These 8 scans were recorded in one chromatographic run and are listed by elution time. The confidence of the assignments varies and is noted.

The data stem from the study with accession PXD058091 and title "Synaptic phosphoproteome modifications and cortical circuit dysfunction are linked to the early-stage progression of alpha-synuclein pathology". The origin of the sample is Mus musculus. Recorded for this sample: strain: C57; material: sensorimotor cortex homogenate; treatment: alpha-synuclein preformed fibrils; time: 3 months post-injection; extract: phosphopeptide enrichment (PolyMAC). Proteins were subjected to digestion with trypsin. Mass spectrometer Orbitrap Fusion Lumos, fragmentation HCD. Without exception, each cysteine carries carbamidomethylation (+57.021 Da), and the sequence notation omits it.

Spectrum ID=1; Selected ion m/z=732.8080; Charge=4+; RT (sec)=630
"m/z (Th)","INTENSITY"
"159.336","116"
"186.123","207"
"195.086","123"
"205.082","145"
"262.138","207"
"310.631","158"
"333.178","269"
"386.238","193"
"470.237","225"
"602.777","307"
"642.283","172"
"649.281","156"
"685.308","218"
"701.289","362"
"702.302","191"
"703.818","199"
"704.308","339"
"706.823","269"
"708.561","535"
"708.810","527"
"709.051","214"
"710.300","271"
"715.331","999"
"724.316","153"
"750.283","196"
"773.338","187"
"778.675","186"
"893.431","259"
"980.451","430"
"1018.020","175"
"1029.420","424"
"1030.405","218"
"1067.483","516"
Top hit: KGSLDS(+79.97)DNDDEKDPQHSSNATHHADK
Reliability: 65%
Next best: KGS(+79.97)LDSDNDDEKDPQHSSNATHHADK, 25%
Positional isomers that this scan does not fully resolve.
Identified fragments, assuming the first: 186.123 b2 | 262.138 y2 | 333.178 y3 | 386.238 b4 | 470.237 y4 | 602.777 y11(2+) | 685.308 b7-H3PO4 | 701.289 b13-H3PO4(2+) | 706.823 y13-NH3(2+) | 715.331 y13(2+) | 750.283 b13(2+) | 893.431 y8 | 980.451 y9 | 1029.420 b10-H3PO4 | 1067.483 y10

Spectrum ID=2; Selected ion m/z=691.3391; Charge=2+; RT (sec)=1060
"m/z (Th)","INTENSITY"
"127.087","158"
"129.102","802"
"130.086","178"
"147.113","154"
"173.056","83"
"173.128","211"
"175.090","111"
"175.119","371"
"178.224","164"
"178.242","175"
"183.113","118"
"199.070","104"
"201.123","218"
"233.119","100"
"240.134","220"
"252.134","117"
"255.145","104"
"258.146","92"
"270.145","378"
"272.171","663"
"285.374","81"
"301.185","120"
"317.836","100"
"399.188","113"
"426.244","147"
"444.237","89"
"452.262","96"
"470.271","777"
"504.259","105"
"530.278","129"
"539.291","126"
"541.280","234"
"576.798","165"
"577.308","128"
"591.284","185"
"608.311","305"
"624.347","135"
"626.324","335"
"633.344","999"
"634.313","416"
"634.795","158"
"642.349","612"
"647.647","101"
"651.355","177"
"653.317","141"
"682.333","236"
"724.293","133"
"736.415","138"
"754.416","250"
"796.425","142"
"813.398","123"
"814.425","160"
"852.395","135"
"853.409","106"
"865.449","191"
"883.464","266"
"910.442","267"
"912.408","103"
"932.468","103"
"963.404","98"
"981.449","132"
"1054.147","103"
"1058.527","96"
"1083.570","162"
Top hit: LSSLEKSS(+79.97)PTPR
Reliability: 60%
Next best: LSSLEKS(+79.97)SPTPR, 35%
Positional isomers that this scan does not fully resolve.
Identified fragments, assuming the first: 173.128 a2 | 175.119 y1 | 183.113 b2-H2O | 201.123 b2 | 240.134 int EK-H2O | 255.145 y2-NH3 | 258.146 int EK | 270.145 b3-H2O | 272.171 y2 | 452.262 y4-H2O | 470.271 y4 | 530.278 b5 | 539.291 y5-H3PO4 | 591.284 y10(2+) | 626.324 y6-H3PO4 | 634.795 y11(2+) | 642.349 p-H3PO4(2+) | 682.333 p-H2O(2+) | 724.293 y6 | 754.416 y7-H3PO4 | 814.425 b8-H3PO4 | 852.395 y7 | 883.464 y8-H3PO4 | 912.408 b8 | 981.449 y8 | 1083.570 y10-H3PO4

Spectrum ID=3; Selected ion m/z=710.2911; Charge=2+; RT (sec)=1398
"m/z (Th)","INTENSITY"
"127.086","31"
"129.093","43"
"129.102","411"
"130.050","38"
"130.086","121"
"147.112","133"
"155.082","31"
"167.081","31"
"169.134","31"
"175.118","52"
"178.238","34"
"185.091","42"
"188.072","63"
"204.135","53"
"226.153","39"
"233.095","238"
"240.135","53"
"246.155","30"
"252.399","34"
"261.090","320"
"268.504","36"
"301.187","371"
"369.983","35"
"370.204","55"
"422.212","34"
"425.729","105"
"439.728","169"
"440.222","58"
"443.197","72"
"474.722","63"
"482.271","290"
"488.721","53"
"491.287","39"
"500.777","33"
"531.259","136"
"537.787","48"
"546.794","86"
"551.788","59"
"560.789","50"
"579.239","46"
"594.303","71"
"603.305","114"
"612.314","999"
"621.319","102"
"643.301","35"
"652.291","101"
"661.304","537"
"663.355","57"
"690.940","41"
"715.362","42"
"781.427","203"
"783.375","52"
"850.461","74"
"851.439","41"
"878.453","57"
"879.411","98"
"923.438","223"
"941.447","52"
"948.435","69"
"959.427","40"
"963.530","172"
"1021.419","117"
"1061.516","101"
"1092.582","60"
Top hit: MELS(+79.97)PSRAS(+79.97)PGK
Reliability: 95%
Next best: MELS(+79.97)PS(+79.97)RASPGK, 5%
Positional isomers that this scan does not fully resolve.
Elemental formula: C52H92N16O24P2S
Monoisotopic mass: 1418.5666 Da
Matched intensity: 44%
Identified fragments, assuming the first: 129.102 y1-H2O | 130.086 y1-NH3 | 147.112 y1 | 204.135 y2 | 233.095 a2 | 261.090 b2 | 301.187 y3 | 370.204 y4-H3PO4 | 443.197 b4-H3PO4 | 474.722 y9-H3PO4(2+) | 531.259 y10-H3PO4(2+) | 661.304 p-H3PO4(2+) | 781.427 y8-H3PO4 | 783.375 b7-H3PO4 | 879.411 y8 | 948.435 y9-H3PO4 | 1021.419 b9-H3PO4 | 1061.516 y10-H3PO4

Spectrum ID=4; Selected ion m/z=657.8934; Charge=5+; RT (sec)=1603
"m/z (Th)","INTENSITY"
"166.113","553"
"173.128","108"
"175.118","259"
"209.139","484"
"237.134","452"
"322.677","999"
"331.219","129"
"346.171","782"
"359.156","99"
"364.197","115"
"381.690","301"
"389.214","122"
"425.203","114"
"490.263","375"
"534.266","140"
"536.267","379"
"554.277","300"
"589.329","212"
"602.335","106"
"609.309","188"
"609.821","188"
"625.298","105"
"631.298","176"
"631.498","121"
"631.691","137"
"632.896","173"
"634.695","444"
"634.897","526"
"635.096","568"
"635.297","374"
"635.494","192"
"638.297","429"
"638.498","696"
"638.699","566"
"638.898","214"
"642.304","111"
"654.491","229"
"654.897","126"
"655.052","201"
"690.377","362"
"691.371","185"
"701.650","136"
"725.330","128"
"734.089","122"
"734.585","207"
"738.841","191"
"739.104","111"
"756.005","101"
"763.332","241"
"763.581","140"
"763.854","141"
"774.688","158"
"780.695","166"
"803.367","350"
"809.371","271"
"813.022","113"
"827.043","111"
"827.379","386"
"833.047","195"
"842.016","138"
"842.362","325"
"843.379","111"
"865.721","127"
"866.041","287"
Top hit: HVMSVHASGDAS(+79.97)HTARDEVDAAESTPTDRR
Reliability: 30%
Next best: HVMSVHAS(+79.97)GDASHTARDEVDAAESTPTDRR, 25%; HVMSVHASGDASHTARDEVDAAEST(+79.97)PTDRR, 15%; HVMSVHASGDASHT(+79.97)ARDEVDAAESTPTDRR, 10%
Positional isomers that this scan does not fully resolve.
Identified fragments, assuming the first: 166.113 y2(2+) | 175.118 y1 | 209.139 a2 | 237.134 b2 | 322.677 y5(2+) | 331.219 y2 | 346.171 b6(2+) | 359.156 int AAES | 364.197 y6-H2O(2+) | 381.690 b7(2+) | 425.203 b8(2+) | 536.267 b5-H2O | 554.277 b5 | 638.297 p-H3PO4(5+) | 638.498 p-H3PO4(5+) 13C | 638.699 p-H3PO4(5+) 13C2 | 638.898 p-H3PO4(5+) 13C3 | 654.491 p-NH3(5+) | 813.022 y22(3+) | 842.016 y23(3+) | 865.721 y24(3+)

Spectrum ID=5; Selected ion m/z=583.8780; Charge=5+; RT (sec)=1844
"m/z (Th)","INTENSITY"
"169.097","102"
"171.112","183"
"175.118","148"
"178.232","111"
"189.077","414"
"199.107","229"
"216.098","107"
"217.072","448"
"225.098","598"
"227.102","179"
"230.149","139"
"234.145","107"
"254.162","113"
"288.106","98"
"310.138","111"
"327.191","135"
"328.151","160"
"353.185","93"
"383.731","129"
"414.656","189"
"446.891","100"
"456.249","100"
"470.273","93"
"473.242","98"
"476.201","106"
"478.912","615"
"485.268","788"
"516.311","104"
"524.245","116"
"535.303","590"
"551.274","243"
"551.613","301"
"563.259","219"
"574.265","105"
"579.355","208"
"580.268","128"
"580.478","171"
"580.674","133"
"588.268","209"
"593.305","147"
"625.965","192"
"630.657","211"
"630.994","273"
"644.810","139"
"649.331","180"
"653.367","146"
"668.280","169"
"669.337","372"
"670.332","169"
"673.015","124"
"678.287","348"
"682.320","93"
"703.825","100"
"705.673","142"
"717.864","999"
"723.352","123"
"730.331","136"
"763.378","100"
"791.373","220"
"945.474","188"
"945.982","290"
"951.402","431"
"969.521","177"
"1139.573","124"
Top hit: SHS(+79.97)PTHTPTPETKPPTEDELHQQIK
Reliability: 65%
Next best: SHSPTHT(+79.97)PTPETKPPTEDELHQQIK, 10%; SHSPT(+79.97)HTPTPETKPPTEDELHQQIK, 10%
Positional isomers that this scan does not fully resolve.
Identified fragments, assuming the first: 225.098 b2 | 310.138 int TPE-H2O | 327.191 y5(2+) | 328.151 int TPE | 383.731 y6(2+) | 414.656 b7(2+) | 478.912 y12(3+) | 516.311 y4 | 580.268 p-H2O(5+) | 580.478 p-NH3(5+) | 580.674 p-NH3(5+) 13C | 630.657 y16(3+) | 630.994 y16(3+) 13C | 653.367 y5 | 669.337 y11(2+) | 717.864 y12(2+) | 730.331 b7-H3PO4 | 945.474 y16(2+) | 945.982 y16(2+) 13C | 1139.573 y9

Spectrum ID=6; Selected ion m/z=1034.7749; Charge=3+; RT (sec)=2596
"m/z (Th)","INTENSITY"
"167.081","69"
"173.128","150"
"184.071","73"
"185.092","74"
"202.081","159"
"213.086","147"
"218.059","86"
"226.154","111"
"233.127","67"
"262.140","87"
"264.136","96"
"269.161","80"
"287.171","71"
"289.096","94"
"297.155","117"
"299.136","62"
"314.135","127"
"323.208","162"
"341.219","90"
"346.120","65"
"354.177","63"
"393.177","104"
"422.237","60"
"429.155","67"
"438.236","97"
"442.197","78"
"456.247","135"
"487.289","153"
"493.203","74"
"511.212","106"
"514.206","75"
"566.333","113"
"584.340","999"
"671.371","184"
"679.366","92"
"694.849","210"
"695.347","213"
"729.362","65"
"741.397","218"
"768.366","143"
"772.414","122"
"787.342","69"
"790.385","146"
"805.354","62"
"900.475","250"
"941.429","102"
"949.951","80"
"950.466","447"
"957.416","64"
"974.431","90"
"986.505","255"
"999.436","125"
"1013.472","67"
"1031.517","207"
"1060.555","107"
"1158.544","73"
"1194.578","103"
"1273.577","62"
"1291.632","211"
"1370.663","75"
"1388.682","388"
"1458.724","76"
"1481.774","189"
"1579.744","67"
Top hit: GGSLGCQTETDPDTQS(+79.97)PPYMGATSPPKDK
Reliability: 95%
Elemental formula: C125H197N34O52PS2
Monoisotopic mass: 3101.2995 Da
Matched intensity: 58%
Identified fragments: 167.081 int SP-H2O | 184.071 b3-H2O | 185.092 int SP | 202.081 b3 | 213.086 int DP | 218.059 int GC | 226.154 int PK | 262.140 y2 | 289.096 int CQ | 297.155 b4-H2O | 314.135 int TDP | 323.208 int PPK | 346.120 int GCQ | 354.177 b5-H2O | 422.237 y8(2+) | 438.236 int PPKD | 487.289 y4 | 514.206 b6-H2O | 566.333 y5-H2O | 584.340 y5 | 671.371 y6 | 694.849 y13(2+) | 695.347 y13(2+) 13C | 729.362 y14-H3PO4(2+) | 772.414 y7 | 900.475 y9 | 949.951 y18-H3PO4(2+) | 1031.517 y10 | 1194.578 y11 | 1291.632 y12 | 1370.663 y13-H2O | 1388.682 y13

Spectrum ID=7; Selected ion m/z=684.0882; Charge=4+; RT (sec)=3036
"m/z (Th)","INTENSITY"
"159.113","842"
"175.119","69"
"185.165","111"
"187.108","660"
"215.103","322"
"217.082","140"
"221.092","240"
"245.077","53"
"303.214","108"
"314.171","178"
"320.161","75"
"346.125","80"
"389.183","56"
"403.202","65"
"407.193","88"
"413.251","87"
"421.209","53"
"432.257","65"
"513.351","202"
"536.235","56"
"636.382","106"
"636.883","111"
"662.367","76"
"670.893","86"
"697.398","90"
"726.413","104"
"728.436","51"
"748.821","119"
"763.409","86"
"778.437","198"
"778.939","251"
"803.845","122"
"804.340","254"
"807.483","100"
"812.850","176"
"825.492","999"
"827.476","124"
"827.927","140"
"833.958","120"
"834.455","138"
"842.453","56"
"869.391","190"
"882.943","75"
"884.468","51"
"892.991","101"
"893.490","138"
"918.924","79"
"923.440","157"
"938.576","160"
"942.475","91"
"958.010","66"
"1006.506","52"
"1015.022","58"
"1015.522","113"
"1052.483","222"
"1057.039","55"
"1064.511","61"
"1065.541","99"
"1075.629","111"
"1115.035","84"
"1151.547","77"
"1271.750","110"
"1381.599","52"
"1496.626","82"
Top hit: SVYGVTDETQSQS(+79.97)PVHIPSQPIRK
Reliability: 98%
Elemental formula: C115H186N33O42P
Monoisotopic mass: 2732.3171 Da
Matched intensity: 60%
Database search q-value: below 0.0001
Identified fragments: 159.113 a2 | 187.108 b2 | 217.082 int TD | 221.092 int YG | 245.077 int DE | 303.214 y2 | 320.161 int VYG | 346.125 int TDE | 389.183 b4-H2O | 407.193 b4 | 413.251 y7(2+) | 421.209 int YGVT | 513.351 y4 | 636.382 y11(2+) | 636.883 y11(2+) 13C | 670.893 y12-H3PO4(2+) | 728.436 y6 | 778.437 y14-H3PO4(2+) | 778.939 y14-H3PO4(2+) 13C | 807.483 y7-H2O | 825.492 y7 | 882.943 y15-NH3(2+) | 892.991 y16-H3PO4(2+) | 893.490 y16-H3PO4(2+) 13C | 938.576 y8 | 1006.506 y17(2+) | 1015.022 y18-H3PO4(2+) | 1015.522 y18-H3PO4(2+) 13C | 1065.541 y19-H3PO4(2+) | 1075.629 y9 | 1271.750 y11

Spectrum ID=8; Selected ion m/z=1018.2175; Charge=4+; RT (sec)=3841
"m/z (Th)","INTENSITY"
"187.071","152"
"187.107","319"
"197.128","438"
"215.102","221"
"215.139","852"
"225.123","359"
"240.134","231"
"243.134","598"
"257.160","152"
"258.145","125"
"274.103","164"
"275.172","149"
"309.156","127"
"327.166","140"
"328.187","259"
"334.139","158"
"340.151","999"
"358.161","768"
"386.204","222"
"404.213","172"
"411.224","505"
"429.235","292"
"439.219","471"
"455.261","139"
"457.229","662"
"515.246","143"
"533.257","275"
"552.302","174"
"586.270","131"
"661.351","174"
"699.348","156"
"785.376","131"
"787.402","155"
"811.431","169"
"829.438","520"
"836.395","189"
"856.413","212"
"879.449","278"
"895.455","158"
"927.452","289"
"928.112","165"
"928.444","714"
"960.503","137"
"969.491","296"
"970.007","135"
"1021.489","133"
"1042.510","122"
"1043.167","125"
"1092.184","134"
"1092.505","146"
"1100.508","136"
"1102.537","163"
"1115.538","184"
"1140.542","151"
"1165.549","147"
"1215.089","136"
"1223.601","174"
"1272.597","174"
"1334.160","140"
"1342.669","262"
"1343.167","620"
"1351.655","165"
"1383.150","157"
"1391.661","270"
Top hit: EIDVLEFGESAPAASKENSAAPSPGRPQS(+79.97)AS(+79.97)PAKEEQK
Reliability: 60%
Next best: EIDVLEFGESAPAASKENSAAPS(+79.97)PGRPQSAS(+79.97)PAKEEQK, 25%
Positional isomers that this scan does not fully resolve.
Identified fragments, assuming the first: 187.071 int GE | 187.107 int DV-CO | 215.102 int DV | 215.139 a2 | 225.123 b2-H2O | 240.134 int APA | 243.134 b2 | 257.160 y2-H2O | 258.145 y2-NH3 | 274.103 int GES | 275.172 y2 | 327.166 int SAPA | 328.187 int IDV | 334.139 int EFG | 340.151 b3-H2O | 358.161 b3 | 386.204 y3-H2O | 404.213 y3 | 429.235 a4 | 439.219 b4-H2O | 455.261 int PAASK | 457.229 b4 | 515.246 y4-H2O | 533.257 y4 | 552.302 b5-H2O | 661.351 y5 | 699.348 b6 | 811.431 y7-H2O | 829.438 y7 | 836.395 y15-H3PO4(2+) | 928.444 y17-H3PO4(2+) | 969.491 y9-H3PO4 | 1391.661 y27-H3PO4(2+)